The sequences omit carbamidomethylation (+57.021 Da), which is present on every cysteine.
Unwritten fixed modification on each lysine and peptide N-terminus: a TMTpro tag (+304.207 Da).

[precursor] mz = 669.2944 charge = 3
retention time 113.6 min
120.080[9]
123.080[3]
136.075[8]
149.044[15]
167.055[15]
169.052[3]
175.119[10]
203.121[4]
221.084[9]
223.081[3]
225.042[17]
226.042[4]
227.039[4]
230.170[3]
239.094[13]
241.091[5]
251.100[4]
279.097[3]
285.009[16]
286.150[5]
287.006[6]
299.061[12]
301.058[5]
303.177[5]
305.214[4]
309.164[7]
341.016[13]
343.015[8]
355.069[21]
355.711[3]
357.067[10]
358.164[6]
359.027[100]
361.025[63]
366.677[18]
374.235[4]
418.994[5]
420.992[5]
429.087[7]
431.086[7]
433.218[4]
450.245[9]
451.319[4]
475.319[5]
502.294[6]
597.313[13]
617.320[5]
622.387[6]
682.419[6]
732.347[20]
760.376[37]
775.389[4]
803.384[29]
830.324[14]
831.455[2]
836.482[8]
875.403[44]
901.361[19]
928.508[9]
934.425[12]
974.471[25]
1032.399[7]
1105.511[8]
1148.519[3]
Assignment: S(ph)QDDAMVDYFFQR
Confidence: high, 99%
Other contenders: none found
Modifications: phosphorylation on S1
Mass error: +0.0 ppm
Explained intensity: 39%
Backbone bonds with an ion: 9 of 12
Protein match: Pumilio homolog 1 (Pum1, Q80U78)
Position in protein: 75-87
Measured neutral mass: 2004.861 Da
Fragment ions:
- F immonium, 120.080
- Y immonium, 136.075
- y1, 175.119
- y2-NH3, 286.150
- y2, 303.177
- whole tag, 305.214
- y3-NH3, 433.218
- y3, 450.245
- b2-H3PO4, 502.294
- y4, 597.313
- b3-H3PO4, 617.320
- b4-H3PO4, 732.347
- y5, 760.376
- b5-H3PO4, 803.384
- b4, 830.324
- y6, 875.403
- b5, 901.361
- b6-H3PO4, 934.425
- y7, 974.471
- b6, 1032.399
- y8, 1105.511
- b8-H3PO4, 1148.519

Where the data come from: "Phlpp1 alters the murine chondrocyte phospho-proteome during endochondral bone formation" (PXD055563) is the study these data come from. Biological source: Mus musculus. Recorded for this sample: material: chondrocytes; extract: phosphopeptide enriched (Fe-NTA); fraction: 03. Proteins were proteolysed with trypsin. Tandem mass spectra were obtained on Orbitrap Fusion Lumos.